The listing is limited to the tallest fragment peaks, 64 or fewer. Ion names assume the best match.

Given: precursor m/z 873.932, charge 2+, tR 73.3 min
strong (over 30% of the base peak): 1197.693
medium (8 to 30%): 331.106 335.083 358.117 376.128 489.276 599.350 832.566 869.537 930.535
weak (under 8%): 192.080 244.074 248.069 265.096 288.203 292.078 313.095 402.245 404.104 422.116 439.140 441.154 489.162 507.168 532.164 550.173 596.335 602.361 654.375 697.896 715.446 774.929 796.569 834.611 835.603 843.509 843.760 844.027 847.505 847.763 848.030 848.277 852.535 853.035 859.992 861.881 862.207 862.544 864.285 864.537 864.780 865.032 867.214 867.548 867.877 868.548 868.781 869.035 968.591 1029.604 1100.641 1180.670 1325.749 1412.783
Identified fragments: y2 288.203; y3 402.245; y4 489.276; y5 602.361; y6 715.446; y7 843.509; y8 930.535; y9 1029.604; y10 1100.641; y11 1197.693; y11²⁺ 599.350; y12 1325.749; y13 1412.783; b2 335.083; b3 422.116; b4 550.173; y11-NH3 1180.670; y12-H2O²⁺ 654.375; y13-H2O²⁺ 697.896; b3-H2O 404.104; b4-H2O 532.164; int C[+57.0215]S 248.069; int C[+57.0215]SQ-H2O 358.117; int C[+57.0215]SQ 376.128; int PAVSQL 596.335
Suggested sequence: [+43.0058]-MC[+57.0215]SQPAVSQLLSNIR, probability 0.99
Calculated mass: 1745.8553 Da
Share of listed intensity explained: 60%
Backbone bonds with an ion: 12 of 14
Order taken from the database: M1-C2, I14-R15

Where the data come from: Sample: Homo sapiens. Conditions of this sample: strain: BT-474; material: cultured breast cancer cells; extract: full proteome, hydrophilic strong anion exchange fractionation; fraction: 1. For digestion, trypsin was used. Fragmentation used: HCD.